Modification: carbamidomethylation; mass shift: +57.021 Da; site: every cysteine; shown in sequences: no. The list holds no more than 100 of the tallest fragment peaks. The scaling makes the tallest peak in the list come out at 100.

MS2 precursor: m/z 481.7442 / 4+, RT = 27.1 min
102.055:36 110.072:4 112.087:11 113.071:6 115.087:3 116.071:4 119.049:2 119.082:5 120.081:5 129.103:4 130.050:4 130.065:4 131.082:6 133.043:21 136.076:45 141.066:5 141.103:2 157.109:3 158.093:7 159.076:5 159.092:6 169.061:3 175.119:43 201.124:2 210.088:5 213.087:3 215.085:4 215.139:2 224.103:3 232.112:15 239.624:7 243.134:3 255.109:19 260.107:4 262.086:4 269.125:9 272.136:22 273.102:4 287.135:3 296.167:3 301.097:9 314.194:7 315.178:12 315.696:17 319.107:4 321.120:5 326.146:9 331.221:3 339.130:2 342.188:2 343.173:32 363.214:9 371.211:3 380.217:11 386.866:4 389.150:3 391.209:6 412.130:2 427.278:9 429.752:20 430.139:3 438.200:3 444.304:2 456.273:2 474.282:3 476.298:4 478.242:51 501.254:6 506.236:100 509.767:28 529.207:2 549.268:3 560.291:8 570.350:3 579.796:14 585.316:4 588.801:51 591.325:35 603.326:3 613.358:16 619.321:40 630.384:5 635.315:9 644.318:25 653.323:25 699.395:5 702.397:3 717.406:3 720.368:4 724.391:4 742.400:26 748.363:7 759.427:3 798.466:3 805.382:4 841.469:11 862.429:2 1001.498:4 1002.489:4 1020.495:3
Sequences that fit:
#1 DRAYLEGTCVEWLRR, 99%
Modified residues: only the fixed ones
Mass error: +2.9 ppm
Explained intensity: 83%
Measured neutral mass: 1922.948 Da
Order not fixed by the main ion series: D1-R2
What each peak is:
  506.236 b4
  588.801 y9 2+
  478.242 a4
  136.076 Y immonium
  175.119 y1
  619.321 b5
  102.055 E immonium
  591.325 a5
  343.173 b3
  509.767 y7 2+
  742.400 y5-NH3
  644.318 y10-H2O 2+
  653.323 y10 2+
  272.136 b2
  133.043 C(cam) immonium
  429.752 y6 2+
  255.109 b2-NH3
  315.696 y4 2+
  613.358 y4-NH3
  232.112 internal CV-CO
  579.796 y9-H2O 2+
  315.178 a3
  112.087 R-NH3 immonium
  380.217 y5 2+
  841.469 y6-NH3
  301.097 internal GTC-H2O
  427.278 y3-NH3
  326.146 b3-NH3
  560.291 y8 2+
  748.363 b6
  158.093 y1-NH3
  314.194 y2-NH3
  391.209 internal RAY
  131.082 internal GT-CO
  159.092 W immonium
  501.254 y7-NH3 2+
  630.384 y4
  141.066 internal GT-H2O
  159.076 internal GT
  319.107 internal GTC
  260.107 internal CV
  720.368 a6
  1001.498 y7-NH3
  262.086 internal TC
  585.316 internal EWLR
  805.382 b7
  759.427 y5
  157.109 y1-H2O
  243.134 internal LE
  389.150 internal CVE
  371.211 y5-H2O 2+
  331.221 y2
  456.273 internal WLR
  215.139 internal LE-CO
  444.304 y3

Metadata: The sample was sourced from Homo sapiens. Sample details: strain: EBV-transformed B-lymphoblastoid cell line; material: cells; medium: RPMI with 10% fetal calf serum; extract: HLA-DQ bound peptides, anti-DQ affinity purification and acid elution; method: nano-LC C18, Q Exactive data-dependent acquisition, positive mode. Ion dissociation was performed by HCD.